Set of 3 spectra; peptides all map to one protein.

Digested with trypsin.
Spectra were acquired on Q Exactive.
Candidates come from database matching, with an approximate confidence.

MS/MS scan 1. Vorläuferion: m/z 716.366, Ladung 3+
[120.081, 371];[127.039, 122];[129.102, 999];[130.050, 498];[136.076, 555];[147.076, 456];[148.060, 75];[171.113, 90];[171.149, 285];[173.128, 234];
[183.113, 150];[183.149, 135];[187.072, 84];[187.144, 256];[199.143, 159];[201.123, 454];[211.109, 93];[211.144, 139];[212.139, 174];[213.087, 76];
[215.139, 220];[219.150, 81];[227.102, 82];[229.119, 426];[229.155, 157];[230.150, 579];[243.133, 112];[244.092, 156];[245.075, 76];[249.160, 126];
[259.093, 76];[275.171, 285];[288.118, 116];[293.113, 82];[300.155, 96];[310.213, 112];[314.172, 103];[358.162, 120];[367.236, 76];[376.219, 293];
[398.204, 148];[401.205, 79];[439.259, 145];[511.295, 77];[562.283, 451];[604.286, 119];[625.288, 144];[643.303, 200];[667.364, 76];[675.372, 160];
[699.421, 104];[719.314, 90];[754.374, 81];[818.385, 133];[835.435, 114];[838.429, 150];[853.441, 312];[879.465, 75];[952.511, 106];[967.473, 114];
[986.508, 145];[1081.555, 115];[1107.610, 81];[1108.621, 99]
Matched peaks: [(147.076, "y1+"), (275.171, "y2+"), (376.219, "y3+"), (562.283, "y5+"), (675.372, "y6+"), (838.429, "y7+"), (967.473, "y8+"), (199.143, "b2+"), (314.172, "b3+"), (643.303, "b7+"), (853.441, "b9+"), (952.511, "b10+"), (1081.555, "b11+"), (130.050, "y1-NH3+"), (625.288, "b7-H2O+"), (835.435, "b9-H2O+"), (171.149, "a2+"), (288.118, "internal GET"), (300.155, "internal LGE"), (310.213, "internal PLV"), (358.162, "internal EVE"), (401.205, "internal LGET"), (439.259, "internal PLVE"), (667.364, "internal PLVEVE"), (136.076, "imm Y")]
Peptide call: VVDQGGSPLVEVEYLGETKQ, probability 0.99

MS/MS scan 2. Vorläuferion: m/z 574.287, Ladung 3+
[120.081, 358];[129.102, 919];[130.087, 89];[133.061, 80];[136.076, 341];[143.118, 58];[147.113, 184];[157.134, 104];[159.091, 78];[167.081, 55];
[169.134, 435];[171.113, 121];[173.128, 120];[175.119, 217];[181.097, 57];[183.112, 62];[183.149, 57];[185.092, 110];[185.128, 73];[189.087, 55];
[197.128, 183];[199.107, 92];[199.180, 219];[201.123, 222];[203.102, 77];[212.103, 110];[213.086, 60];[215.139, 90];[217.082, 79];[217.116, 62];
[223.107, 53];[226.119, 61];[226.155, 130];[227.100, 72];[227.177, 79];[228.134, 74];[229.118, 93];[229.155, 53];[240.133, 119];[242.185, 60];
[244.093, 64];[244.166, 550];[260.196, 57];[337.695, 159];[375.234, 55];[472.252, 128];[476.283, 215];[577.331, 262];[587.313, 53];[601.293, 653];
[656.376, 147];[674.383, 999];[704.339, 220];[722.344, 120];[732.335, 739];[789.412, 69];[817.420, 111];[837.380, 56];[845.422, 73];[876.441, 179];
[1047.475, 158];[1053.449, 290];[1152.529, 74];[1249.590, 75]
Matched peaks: [(175.119, "y1+"), (375.234, "y3+"), (476.283, "y4+"), (577.331, "y5+"), (674.383, "y6+"), (337.695, "y6++"), (789.412, "y7+"), (876.441, "y8+"), (817.420, "y14++"), (472.252, "b4+"), (601.293, "b5+"), (732.335, "b6+"), (845.422, "b7+"), (1047.475, "b9+"), (656.376, "y6-H2O+"), (704.339, "a6+")]
Peptide call: SRVEEMISDPTTSIR, probability 0.99

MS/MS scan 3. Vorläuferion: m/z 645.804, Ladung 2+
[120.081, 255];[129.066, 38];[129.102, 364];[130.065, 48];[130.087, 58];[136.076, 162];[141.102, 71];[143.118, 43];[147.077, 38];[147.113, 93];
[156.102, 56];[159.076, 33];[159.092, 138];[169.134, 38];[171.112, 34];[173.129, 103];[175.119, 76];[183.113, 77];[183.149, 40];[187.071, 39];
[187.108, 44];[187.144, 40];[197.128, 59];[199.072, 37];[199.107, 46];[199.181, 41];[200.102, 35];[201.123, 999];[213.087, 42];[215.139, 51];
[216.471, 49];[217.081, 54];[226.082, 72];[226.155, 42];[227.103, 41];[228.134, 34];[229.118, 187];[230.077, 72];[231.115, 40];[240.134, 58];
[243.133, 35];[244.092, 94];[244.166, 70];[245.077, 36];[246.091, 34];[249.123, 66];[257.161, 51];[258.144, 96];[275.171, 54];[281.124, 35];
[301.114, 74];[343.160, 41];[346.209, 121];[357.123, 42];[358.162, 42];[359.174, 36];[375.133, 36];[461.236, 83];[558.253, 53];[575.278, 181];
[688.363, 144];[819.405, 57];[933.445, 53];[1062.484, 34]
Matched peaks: [(147.113, "y1+"), (275.171, "y2+"), (346.209, "y3+"), (461.236, "y4+"), (575.278, "y5+"), (688.363, "y6+"), (819.405, "y7+"), (933.445, "y8+"), (1062.484, "y9+"), (229.118, "b2+"), (358.162, "b3+"), (129.102, "y1-H2O+"), (130.087, "y1-NH3+"), (257.161, "y2-H2O+"), (258.144, "y2-NH3+"), (558.253, "y5-NH3+"), (201.123, "a2+"), (159.076, "internal DA-CO"), (187.071, "internal DA"), (200.102, "internal AQ"), (215.139, "internal IE-CO"), (226.082, "internal EN-H2O"), (228.134, "internal IN"), (230.077, "internal ND"), (243.133, "internal IE"), (244.092, "internal EN"), (246.091, "internal NM"), (301.114, "internal NDA"), (343.160, "internal IND"), (357.123, "internal ENM-H2O"), (359.174, "internal NMI"), (375.133, "internal ENM")]
Peptide call: DIENMINDAQK, probability 0.99

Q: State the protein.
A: non-chaperonin molecular chaperone ATPase (AA0117_g8627, A0A177DPM7, Alternaria alternata).

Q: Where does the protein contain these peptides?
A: VVDQGGSPLVEVEYLGETKQ (97-116), DIENMINDAQK (519-529), SRVEEMISDPTTSIR (552-566).

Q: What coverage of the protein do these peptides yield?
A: 46 of the 614 residues, or 7%.